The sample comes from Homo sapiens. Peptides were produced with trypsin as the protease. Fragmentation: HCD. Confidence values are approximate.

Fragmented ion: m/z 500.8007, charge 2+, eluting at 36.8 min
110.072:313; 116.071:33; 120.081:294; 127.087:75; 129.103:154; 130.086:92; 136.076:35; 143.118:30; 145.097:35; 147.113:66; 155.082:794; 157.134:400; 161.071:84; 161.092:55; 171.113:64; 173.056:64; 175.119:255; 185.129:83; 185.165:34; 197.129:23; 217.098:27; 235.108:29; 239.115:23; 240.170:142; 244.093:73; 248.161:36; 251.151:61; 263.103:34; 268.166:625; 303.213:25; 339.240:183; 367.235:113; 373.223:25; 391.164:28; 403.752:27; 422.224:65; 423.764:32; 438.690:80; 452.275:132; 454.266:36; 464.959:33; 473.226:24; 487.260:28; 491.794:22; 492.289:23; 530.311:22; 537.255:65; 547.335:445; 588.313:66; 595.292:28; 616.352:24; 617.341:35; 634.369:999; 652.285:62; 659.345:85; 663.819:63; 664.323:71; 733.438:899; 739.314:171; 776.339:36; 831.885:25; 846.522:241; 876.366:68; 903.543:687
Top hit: PGIVSPFKR 99%
Mods: none; Molecular formula: C47H77N13O11; Calculated mass: 999.5866 Da; Mass error: +0.3 ppm; Matched intensity: 69%; Cleavages seen: 7 of 8; Species: Homo sapiens; Precursor neutral mass: 999.587 Da; Order taken from the database: P6-F7
Peak assignments: 120.081 (Imm-F), 127.087 (a2), 143.118 (int. GI-CO), 155.082 (b2), 171.113 (int. GI), 175.119 (y1), 240.170 (a3), 268.166 (b3), 303.213 (y2), 339.240 (a4), 367.235 (b4), 373.223 (int. PFK), 423.764 (y7^2+), 452.275 (y8^2+), 454.266 (b5), 491.794 (prec-H2O^2+), 492.289 (prec-NH3^2+), 530.311 (y4-NH3), 547.335 (y4), 616.352 (y5-H2O), 617.341 (y5-NH3), 634.369 (y5), 733.438 (y6), 846.522 (y7), 903.543 (y8)